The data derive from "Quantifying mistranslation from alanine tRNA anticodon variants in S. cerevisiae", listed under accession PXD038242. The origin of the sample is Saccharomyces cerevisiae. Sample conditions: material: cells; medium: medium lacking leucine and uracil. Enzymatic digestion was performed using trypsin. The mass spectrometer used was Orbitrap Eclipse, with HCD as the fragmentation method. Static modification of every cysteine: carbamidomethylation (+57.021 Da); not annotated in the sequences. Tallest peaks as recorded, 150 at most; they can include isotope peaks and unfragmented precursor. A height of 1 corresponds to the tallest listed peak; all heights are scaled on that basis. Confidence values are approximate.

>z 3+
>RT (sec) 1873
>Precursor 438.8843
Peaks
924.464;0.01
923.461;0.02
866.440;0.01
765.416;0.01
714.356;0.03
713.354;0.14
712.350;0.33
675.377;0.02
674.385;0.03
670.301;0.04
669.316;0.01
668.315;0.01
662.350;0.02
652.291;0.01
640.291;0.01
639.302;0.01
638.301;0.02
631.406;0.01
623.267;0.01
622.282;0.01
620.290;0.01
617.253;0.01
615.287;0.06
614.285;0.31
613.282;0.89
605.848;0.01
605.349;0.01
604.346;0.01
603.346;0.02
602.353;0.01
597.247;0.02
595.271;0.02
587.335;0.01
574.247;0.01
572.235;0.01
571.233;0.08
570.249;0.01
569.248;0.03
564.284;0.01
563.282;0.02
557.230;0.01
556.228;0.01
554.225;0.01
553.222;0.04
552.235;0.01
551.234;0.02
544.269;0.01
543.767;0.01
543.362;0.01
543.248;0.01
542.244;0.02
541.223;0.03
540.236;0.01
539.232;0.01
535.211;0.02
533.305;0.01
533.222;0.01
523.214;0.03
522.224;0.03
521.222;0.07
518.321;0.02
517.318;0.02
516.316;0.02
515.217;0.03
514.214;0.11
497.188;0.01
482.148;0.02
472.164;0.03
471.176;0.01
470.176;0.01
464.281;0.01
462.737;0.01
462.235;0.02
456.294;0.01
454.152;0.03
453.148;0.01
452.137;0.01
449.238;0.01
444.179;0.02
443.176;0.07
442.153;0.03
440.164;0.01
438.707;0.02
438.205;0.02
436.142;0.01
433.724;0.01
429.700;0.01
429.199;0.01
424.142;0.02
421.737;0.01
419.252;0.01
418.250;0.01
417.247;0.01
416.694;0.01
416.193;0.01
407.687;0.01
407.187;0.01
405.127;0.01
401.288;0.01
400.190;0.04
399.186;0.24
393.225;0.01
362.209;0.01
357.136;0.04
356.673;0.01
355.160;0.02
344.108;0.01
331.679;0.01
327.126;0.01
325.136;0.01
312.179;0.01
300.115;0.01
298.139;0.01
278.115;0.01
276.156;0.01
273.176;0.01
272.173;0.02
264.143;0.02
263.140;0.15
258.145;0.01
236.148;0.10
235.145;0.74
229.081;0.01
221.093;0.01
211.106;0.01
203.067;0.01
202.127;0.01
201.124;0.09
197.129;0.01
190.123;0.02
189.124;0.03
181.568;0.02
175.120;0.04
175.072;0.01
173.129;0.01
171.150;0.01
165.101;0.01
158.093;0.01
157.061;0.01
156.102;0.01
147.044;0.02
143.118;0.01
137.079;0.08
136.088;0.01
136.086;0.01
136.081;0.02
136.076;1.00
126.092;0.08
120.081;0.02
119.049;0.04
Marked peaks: F immonium at 120.081, Y immonium at 136.076, y1-NH3 at 158.093, y1 at 175.120, a2 at 201.124, a2 13C at 202.127, b2-H2O at 211.106, internal YGG at 278.115, y2 at 312.179, y5(2+) at 331.679, y7(2+) at 433.724, y3 at 449.238, y8(2+) at 462.235, y8(2+) 13C at 462.737, y9(2+) at 543.767, y9(2+) 13C at 544.269, y4 at 563.282, y4 13C at 564.284, y5 at 662.350, y7 at 866.440, y8 at 923.461, y8 13C at 924.464
Interpretation: DIYGGFVNHHR (prob. 99%)
Molecular formula: C59H83N19O16; Explained intensity: 21%; Cleavages seen: 8 of 10; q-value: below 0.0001; Source protein: Chitin synthase 1 (CHS1, P08004); Position in protein: 91-101; Taxon: Saccharomyces cerevisiae; Order taken from the database: D1-I2, G5-F6